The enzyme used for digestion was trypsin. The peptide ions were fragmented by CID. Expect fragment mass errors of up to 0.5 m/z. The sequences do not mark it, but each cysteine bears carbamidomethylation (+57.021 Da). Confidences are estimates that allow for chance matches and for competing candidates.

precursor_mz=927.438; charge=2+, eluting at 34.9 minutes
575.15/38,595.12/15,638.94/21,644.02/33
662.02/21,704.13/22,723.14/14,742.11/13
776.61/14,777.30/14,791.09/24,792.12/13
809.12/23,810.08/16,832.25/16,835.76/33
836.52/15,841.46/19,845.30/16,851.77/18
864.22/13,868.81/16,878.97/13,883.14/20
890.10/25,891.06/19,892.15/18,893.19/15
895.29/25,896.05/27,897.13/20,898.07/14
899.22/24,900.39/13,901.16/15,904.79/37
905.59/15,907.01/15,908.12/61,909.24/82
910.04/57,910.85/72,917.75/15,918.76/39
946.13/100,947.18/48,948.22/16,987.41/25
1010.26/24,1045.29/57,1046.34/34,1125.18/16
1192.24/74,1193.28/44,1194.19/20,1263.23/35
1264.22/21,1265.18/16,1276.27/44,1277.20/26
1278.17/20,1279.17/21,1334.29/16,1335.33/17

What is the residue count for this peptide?
The peptide is 18 residues long.

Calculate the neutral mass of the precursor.
(m/z − 1.00728) × 2 = 1852.861 Da.

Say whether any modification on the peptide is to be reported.
Yes, the peptide has oxidation on M5.

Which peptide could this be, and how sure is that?
TAEAM(+15.99)AAFVNQEGGTNVK
Match confidence: very high, 99%

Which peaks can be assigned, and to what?
946.13 [y9], 1192.24 [y11], 908.12 [b9], 1045.29 [y10], 947.18 [y9 iso1], 1193.28 [y11 iso1], 575.15 [y6], 1263.23 [y12], 1046.34 [y10 iso1], 644.02 [b7-18], 890.10 [b9-18], 791.09 [b8-18], 809.12 [b8], 704.13 [y7], 662.02 [b7], 1279.17 [b12], 1264.22 [y12 iso1], 832.25 [y8], 1334.29 [y13], 776.61 [y15^2], 792.12 [b8-18 iso1]